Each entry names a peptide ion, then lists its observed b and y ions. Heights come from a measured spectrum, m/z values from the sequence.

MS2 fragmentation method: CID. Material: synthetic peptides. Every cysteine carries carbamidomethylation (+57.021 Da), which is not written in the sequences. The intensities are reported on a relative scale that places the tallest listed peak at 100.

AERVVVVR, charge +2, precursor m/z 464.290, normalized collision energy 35
175.119	31	y(1)
201.087	4	b(2)
228.632	2	b(4)^2
274.187	5	y(2)
278.166	1	b(5)^2
286.200	3	y(5)^2
357.188	12	b(3)
364.250	49	y(6)^2
373.256	11	y(3)
428.772	9	y(7)^2
456.257	100	b(4)
472.324	9	y(4)
555.325	6	b(5)
571.393	15	y(5)
654.393	13	b(6)
727.494	4	y(6)
753.462	26	b(7)

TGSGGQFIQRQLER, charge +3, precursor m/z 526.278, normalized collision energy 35
159.076	4	b(2)
175.119	1	y(1)
209.126	1	y(3)^2
246.108	2	b(3)
273.156	1	y(4)^2
303.130	1	b(4)
304.162	1	y(2)
351.206	4	y(5)^2
360.151	1	b(5)
415.236	5	y(6)^2
417.246	1	y(3)
471.778	6	y(7)^2
488.210	1	b(6)
516.765	2	b(10)^2
545.304	9	y(4)
545.312	9	y(8)^2
580.794	1	b(11)^2
609.341	29	y(9)^2
635.278	1	b(7)
637.852	19	y(10)^2
666.363	56	y(11)^2
701.405	12	y(5)
701.857	3	b(13)^2
709.879	100	y(12)^2
738.389	23	y(13)^2
748.362	1	b(8)
876.421	1	b(9)
942.548	1	y(7)

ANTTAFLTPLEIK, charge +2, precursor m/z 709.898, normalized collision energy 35
260.197	6	y(2)
287.135	2	b(3)
388.183	2	b(4)
389.239	3	y(3)
407.258	1	y(7)^2
459.220	7	b(5)
502.324	1	y(4)
516.310	1	y(9)^2
566.834	1	y(10)^2
599.376	47	y(5)
606.288	6	b(6)
617.358	8	y(11)^2
674.380	3	y(12)^2
700.424	100	y(6)
719.372	3	b(7)
813.508	30	y(7)
820.420	13	b(8)
917.473	1	b(9)
960.576	53	y(8)
1030.557	3	b(10)
1031.614	20	y(9)
1132.661	8	y(10)
1159.599	12	b(11)
1233.709	4	y(11)
1272.683	7	b(12)

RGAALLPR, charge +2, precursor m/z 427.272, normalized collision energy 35
175.119	20	y(1)
214.130	1	b(2)
235.148	1	b(5)^2
272.172	15	y(2)
285.167	2	b(3)
285.192	2	y(5)^2
291.690	1	b(6)^2
340.216	7	b(7)^2
349.221	2	y(7)^2
356.204	5	b(4)
385.256	7	y(3)
469.288	19	b(5)
498.340	8	y(4)
569.377	10	y(5)
582.372	100	b(6)
640.414	15	y(6)
679.425	16	b(7)
697.436	54	y(7)

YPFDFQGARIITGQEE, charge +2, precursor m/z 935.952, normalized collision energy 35
261.123	1	b(2)
277.103	2	y(2)
405.162	4	y(3)
408.192	4	b(3)
462.183	6	y(4)
473.254	1	y(8)^2
523.219	22	b(4)
537.283	1	y(10)^2
541.756	1	b(9)^2
563.231	33	y(5)
598.298	3	b(10)^2
601.312	2	y(11)^2
654.840	5	b(11)^2
670.287	7	b(5)
676.315	13	y(6)
705.364	7	b(12)^2
732.360	5	y(13)^2
733.875	3	b(13)^2
789.399	16	y(7)
797.904	66	b(14)^2
798.346	66	b(6)
805.894	11	y(14)^2
854.420	36	y(15)^2
855.367	8	b(7)
862.426	79	b(15)^2
926.404	5	b(8)
945.500	20	y(8)
1016.537	10	y(9)
1073.559	56	y(10)
1082.505	21	b(9)
1195.589	27	b(10)
1201.617	21	y(11)
1308.674	100	b(11)
1348.686	33	y(12)
1409.721	29	b(12)
1463.713	17	y(13)
1466.743	10	b(13)
1594.801	10	b(14)
1610.781	8	y(14)
1707.834	1	y(15)

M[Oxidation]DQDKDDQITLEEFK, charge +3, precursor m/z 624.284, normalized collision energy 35
212.116	1	y(3)^2
263.070	3	b(2)
276.637	1	y(4)^2
294.181	7	y(2)
333.179	1	y(5)^2
375.142	1	b(6)^2
383.703	6	y(6)^2
391.128	2	b(3)
423.224	4	y(3)
432.656	9	b(7)^2
440.245	3	y(7)^2
496.685	28	b(8)^2
504.274	2	y(8)^2
506.155	4	b(4)
552.266	22	y(4)
553.227	25	b(9)^2
561.787	1	y(9)^2
603.751	16	b(10)^2
634.250	2	b(5)
660.293	3	b(11)^2
665.350	29	y(5)
683.348	1	y(11)^2
724.814	4	b(12)^2
740.862	5	y(12)^2
749.277	3	b(6)
766.398	100	y(6)
789.335	7	b(13)^2
804.891	8	y(13)^2
862.405	6	y(14)^2
862.870	6	b(14)^2
864.304	8	b(7)
879.482	20	y(7)
992.363	27	b(8)
1007.541	1	y(8)
1105.447	5	b(9)
1122.568	1	y(9)
1206.494	1	b(10)
1237.595	1	y(10)
1319.578	1	b(11)
1448.621	1	b(12)

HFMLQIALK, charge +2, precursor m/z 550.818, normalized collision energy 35
260.197	5	y(2)
265.133	1	b(4)^2
285.135	46	b(2)
286.692	1	y(5)^2
329.163	1	b(5)^2
331.234	6	y(3)
343.234	1	y(6)^2
385.705	7	b(6)^2
416.175	5	b(3)
421.223	7	b(7)^2
444.318	5	y(4)
477.765	1	b(8)^2
482.288	1	y(8)^2
529.259	6	b(4)
572.377	6	y(5)
657.318	12	b(5)
685.461	19	y(6)
770.402	11	b(6)
816.501	100	y(7)
841.439	20	b(7)
954.523	19	b(8)
963.570	58	y(8)

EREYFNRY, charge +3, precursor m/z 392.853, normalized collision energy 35
143.579	1	b(2)^2
182.081	12	y(1)
208.100	1	b(3)^2
226.616	7	y(3)^2
286.151	1	b(2)
289.632	2	b(4)^2
300.150	17	y(4)^2
338.182	9	y(2)
363.166	8	b(5)^2
381.682	38	y(5)^2
415.194	2	b(3)
420.188	1	b(6)^2
446.203	1	y(6)^2
452.225	100	y(3)
498.238	4	b(7)^2
524.254	1	y(7)^2
578.257	8	b(4)
599.294	15	y(4)
725.325	1	b(5)
762.357	1	y(5)